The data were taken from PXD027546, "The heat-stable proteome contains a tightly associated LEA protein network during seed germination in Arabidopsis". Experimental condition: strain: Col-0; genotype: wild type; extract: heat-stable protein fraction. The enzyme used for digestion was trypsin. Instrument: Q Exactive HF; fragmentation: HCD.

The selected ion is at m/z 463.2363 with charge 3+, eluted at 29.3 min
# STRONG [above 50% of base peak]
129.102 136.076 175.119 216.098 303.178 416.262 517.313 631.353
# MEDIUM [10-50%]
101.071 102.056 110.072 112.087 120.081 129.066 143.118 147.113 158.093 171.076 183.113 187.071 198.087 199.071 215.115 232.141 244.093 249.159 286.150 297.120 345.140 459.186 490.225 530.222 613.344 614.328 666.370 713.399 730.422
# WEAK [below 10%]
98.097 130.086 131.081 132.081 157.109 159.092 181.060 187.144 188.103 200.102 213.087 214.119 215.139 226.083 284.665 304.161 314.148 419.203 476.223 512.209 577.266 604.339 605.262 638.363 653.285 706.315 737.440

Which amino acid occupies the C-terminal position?
Arginine [R].

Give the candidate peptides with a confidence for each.
TNENAQVNTLAGR
Match probability: 0.99

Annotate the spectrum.
y1 (175.119), y2 (232.141), y3 (303.178), y4 (416.262), y5 (517.313), y6 (631.353), y7 (730.422), b2 (216.098), b3 (345.140), b4 (459.186), b5 (530.222), y1-H2O (157.109), y1-NH3 (158.093), y2-NH3 (215.115), y3-NH3 (286.150), y6-H2O (613.344), y6-NH3 (614.328), y7-NH3 (713.399), b2-H2O (198.087), b2-NH3 (199.071), b5-H2O (512.209), a2 (188.103), internal AG (129.066), internal TL-CO (187.144), internal AQ (200.102), internal VN (214.119), internal TL (215.139), internal NE-H2O (226.083), internal NE (244.093), internal NAQ (314.148), imm. Q (101.071), imm. E (102.056), imm. R-NH3 (112.087)